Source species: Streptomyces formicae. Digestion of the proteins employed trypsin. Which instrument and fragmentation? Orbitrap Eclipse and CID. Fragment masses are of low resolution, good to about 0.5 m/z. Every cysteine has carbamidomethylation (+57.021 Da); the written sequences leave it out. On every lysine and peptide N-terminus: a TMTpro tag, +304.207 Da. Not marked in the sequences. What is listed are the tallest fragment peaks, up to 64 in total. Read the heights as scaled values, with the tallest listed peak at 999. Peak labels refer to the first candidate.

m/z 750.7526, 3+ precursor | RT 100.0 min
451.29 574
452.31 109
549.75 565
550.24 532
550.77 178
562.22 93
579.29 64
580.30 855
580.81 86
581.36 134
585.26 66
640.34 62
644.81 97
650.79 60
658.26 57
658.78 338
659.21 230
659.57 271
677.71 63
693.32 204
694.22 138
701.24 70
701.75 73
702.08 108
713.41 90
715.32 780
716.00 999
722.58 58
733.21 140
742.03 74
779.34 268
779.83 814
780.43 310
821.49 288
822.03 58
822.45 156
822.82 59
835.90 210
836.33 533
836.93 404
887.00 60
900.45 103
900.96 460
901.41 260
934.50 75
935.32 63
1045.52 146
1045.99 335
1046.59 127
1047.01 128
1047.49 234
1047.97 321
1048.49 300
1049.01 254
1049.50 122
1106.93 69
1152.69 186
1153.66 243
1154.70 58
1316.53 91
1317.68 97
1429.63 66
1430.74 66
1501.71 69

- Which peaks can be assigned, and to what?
  y2 = 580.30; b11++ = 779.83; b9++ = 715.32; y1 = 451.29; b6++ = 549.75; b12++ = 836.33; b13++ = 900.96; b8++ = 658.78; y5 = 821.49; y3 = 693.32; y8 = 1152.69; y1 iso1 = 452.31; y2-H2O = 562.22; b8 = 1316.53; y6 = 934.50; b10-H2O++ = 742.03; b9 = 1429.63; b9 iso1 = 1430.74; b7++ = 585.26

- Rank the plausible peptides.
  YREVMDAFLAGLEK - high, 99%

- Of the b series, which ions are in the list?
  b6, b7, b8, b9, b11, b12 and b13.

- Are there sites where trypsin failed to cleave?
  1, after R2.